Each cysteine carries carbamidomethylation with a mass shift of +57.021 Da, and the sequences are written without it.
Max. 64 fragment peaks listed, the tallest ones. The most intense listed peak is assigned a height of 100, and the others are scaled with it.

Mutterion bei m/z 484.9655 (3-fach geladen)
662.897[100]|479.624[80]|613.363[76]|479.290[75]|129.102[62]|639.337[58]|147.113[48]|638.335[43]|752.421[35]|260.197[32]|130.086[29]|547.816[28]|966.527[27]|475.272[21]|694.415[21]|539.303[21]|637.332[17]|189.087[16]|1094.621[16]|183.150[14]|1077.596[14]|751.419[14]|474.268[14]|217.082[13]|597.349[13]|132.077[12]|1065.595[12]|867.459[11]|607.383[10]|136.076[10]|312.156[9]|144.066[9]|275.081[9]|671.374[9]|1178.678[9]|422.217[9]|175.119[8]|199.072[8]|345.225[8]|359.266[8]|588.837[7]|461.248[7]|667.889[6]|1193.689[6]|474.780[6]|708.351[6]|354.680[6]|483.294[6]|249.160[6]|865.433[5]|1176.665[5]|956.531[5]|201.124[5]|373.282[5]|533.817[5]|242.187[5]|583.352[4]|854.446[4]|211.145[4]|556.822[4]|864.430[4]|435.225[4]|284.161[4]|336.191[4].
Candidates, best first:
  KVLRPEELEVLK [99%]
Precursor error: +2.4 ppm | Share of listed intensity explained: 57% | Backbone bonds with an ion: 8 of 11 | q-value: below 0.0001 | Neutral mass: 1451.875 Da | Order taken from the database: P5-L8
Labelled peaks:
* 662.90 = y11++
* 479.62 = precursor-NH3+++ M+1
* 613.36 = y10++
* 479.29 = precursor-NH3+++
* 129.10 = y1-H2O+
* 147.11 = y1+
* 260.20 = y2+
* 130.09 = y1-NH3+
* 547.82 = b9++
* 539.30 = b9-NH3++
* 1094.62 = b9+
* 1077.60 = b9-NH3+
* 597.35 = b10++
* 359.27 = y3+
* 588.84 = b10-NH3++
* 1193.69 = b10+
* 474.78 = b8-NH3++
* 483.29 = b8++
* 1176.67 = b10-NH3+
* 956.53 = y8+
* 242.19 = y2-H2O+
* 211.15 = b2-NH3+
* 556.82 = y9++

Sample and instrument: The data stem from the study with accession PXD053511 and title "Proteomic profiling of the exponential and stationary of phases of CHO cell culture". The sample analysed here came from Cricetulus griseus. Digest: trypsin. The spectra come from Orbitrap Eclipse, and fragmentation was by HCD.